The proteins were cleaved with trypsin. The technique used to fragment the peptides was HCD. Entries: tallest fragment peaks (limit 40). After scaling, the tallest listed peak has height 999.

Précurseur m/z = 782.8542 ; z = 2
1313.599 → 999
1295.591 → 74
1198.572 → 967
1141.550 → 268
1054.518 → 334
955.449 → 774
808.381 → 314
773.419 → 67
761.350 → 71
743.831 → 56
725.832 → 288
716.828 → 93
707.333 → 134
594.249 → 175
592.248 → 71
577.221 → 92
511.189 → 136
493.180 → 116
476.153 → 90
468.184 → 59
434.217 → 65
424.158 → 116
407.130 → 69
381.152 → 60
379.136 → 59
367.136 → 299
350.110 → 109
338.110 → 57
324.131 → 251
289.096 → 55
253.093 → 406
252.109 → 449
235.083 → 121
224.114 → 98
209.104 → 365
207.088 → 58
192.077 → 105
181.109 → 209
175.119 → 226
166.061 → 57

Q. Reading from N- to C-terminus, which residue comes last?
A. Arginine, i.e. R.

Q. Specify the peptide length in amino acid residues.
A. Residue count: 13.

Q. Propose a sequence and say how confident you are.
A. [Carbamyl]-AHDGSVFTLC[Carbamidomethyl]QMR
Posterior probability: 99%

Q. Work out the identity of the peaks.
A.
| m/z | ion |
|---|---|
| 175.12 | y1 |
| 224.11 | a2 |
| 252.11 | b2 |
| 253.09 | internal HD |
| 289.10 | internal C[Carbamidomethyl]Q |
| 367.14 | b3 |
| 424.16 | b4 |
| 434.22 | y3 |
| 493.18 | b5-H2O |
| 511.19 | b5 |
| 577.22 | y4-NH3 |
| 592.25 | b6-H2O |
| 594.25 | y4 |
| 707.33 | y5 |
| 716.83 | y12-H2O^2 |
| 725.83 | y12^2 |
| 808.38 | y6 |
| 955.45 | y7 |
| 1054.52 | y8 |
| 1141.55 | y9 |
| 1198.57 | y10 |
| 1295.59 | y11-H2O |
| 1313.60 | y11 |

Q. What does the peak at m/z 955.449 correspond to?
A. mz=955.449; ion=y7; description=the last 7 residues (FTLCQMR), charge 1+

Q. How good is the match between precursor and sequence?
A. We calculate m/z 782.8534, so the error is +1.0 ppm.

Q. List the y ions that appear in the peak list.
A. y1, y3, y4, y5, y6, y7, y8, y9, y10, y11 and y12.